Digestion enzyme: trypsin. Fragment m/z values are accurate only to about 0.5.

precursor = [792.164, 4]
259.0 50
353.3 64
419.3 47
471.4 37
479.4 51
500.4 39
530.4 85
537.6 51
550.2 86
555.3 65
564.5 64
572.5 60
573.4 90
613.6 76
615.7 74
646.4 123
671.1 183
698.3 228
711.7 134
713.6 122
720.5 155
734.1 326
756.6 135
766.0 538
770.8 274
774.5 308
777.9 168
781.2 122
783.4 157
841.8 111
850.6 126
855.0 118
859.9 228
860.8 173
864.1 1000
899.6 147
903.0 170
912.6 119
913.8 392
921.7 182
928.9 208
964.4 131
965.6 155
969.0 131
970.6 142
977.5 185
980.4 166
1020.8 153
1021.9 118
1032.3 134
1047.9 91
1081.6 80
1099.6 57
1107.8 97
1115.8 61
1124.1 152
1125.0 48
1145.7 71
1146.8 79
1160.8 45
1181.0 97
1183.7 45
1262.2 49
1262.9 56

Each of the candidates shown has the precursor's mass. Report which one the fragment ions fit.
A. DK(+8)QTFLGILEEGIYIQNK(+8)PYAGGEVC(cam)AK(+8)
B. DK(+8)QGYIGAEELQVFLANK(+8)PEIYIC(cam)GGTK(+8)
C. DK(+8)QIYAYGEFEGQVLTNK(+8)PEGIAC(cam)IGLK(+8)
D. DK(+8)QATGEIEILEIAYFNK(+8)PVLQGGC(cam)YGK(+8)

Choose B, DK(+8)QGYIGAEELQVFLANK(+8)PEIYIC(cam)GGTK(+8). Matching b and y ions: 7 for A, 20 for B, 2 for C and 4 for D.

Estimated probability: 99%
Marked peaks:
m/z 530.4: y5
m/z 1145.7: y10
m/z 573.4: y10(2+)
m/z 734.1: y13(2+) +ANK(+8)
m/z 864.1: y15(2+) +FL
m/z 913.8: y16(2+) +V
m/z 977.5: y17(2+) +Q
m/z 970.6: b9
m/z 1099.6: b10 +E
m/z 550.2: b10(2+)
m/z 671.1: b12(2+) +LQ
m/z 720.5: b13(2+) +V
m/z 850.6: b15(2+) +FL
m/z 1124.1: b20(2+)
m/z 1181.0: b21(2+) +I
m/z 1262.2: b22(2+) +Y
m/z 353.3: y4-17
m/z 419.3: b4-18
m/z 1081.6: b10-18